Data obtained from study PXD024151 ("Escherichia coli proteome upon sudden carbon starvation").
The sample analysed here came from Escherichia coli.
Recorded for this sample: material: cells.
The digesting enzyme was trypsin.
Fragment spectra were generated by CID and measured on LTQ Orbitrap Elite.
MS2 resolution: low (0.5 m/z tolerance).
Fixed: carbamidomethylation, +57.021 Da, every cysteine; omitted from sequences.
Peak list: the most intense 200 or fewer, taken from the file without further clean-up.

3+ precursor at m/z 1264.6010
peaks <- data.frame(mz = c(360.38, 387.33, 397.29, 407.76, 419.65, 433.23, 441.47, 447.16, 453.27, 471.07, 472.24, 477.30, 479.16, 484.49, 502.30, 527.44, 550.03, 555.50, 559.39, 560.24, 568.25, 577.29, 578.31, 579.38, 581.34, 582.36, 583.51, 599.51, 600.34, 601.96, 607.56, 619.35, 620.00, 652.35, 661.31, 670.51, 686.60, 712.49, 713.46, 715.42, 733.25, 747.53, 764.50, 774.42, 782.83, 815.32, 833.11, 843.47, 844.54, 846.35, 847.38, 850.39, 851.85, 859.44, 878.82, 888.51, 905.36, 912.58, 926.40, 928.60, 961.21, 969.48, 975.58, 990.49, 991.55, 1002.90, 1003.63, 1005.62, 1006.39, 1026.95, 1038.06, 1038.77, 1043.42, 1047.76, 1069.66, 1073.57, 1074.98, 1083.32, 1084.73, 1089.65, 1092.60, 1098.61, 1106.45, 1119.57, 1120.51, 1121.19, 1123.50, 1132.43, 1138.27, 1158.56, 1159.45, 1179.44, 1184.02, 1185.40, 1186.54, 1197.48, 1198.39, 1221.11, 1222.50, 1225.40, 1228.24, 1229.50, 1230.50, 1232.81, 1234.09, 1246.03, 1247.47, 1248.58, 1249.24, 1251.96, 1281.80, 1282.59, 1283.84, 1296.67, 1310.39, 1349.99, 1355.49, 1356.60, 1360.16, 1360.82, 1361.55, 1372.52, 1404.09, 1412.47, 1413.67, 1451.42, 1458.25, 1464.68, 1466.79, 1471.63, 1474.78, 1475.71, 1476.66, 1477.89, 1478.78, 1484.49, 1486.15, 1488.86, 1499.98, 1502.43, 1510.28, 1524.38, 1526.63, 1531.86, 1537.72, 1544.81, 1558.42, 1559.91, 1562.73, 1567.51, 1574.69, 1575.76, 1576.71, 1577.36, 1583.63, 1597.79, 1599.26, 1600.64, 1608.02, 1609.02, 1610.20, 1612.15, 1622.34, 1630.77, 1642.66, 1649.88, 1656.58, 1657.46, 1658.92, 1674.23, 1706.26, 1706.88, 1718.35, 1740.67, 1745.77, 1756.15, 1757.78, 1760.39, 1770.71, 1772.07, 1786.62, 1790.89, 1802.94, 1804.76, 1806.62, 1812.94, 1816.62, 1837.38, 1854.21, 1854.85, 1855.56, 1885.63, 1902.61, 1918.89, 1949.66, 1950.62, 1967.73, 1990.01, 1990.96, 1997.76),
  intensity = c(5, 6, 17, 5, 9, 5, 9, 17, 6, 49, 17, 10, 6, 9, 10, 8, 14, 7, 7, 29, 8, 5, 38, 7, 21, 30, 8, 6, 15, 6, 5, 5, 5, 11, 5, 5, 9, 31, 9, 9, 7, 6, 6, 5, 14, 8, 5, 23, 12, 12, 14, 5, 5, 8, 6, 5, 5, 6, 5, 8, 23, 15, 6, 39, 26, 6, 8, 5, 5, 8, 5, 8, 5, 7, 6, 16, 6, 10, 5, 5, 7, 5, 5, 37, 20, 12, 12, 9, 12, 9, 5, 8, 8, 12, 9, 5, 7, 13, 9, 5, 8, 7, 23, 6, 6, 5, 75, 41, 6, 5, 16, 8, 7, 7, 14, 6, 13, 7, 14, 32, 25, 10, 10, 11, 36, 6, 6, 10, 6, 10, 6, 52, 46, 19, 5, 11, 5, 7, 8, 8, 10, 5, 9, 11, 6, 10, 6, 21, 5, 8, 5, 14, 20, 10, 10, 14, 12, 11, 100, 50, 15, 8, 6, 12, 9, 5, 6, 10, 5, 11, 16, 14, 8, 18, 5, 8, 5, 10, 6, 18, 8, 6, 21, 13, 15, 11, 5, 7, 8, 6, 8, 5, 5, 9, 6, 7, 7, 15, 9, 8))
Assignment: YSMPVPM[+15.9949]M[+15.9949]NIINGGEHADNNVDIQEFMIQPVGAK [0.80] or YSM[+15.9949]PVPM[+15.9949]MNIINGGEHADNNVDIQEFMIQPVGAK [0.10]
Same sequence; the site is what is uncertain.
Protein: Enolase (eno, P0A6Q1)
Protein's organism: Escherichia coli
Identified fragments under the best match:
  712.49 y7
  843.47 y8
  990.49 y9
  1119.57 y10
  1247.47 y11
  1360.82 y12
  1475.71 y13
  1802.94 y16
  1185.40 y22++
  1355.49 y25++
  1412.47 y26++
  1608.02 y29++
  1657.46 y30++
  1706.26 y31++
  479.16 b4
  578.31 b5
  969.48 b8
  1083.32 b9
  1537.72 b14
  453.27 y5-H2O
  581.34 y6-H2O
  582.36 y6-NH3
  1179.44 b10-NH3
  560.24 b5-H2O or y10++
  579.38 b5 13C
  583.51 y6-NH3 13C
  713.46 y7 13C
  844.54 y8 13C
  991.55 y9 13C
  1120.51 y10 13C
  1248.58 y11 13C
  1476.66 y13 13C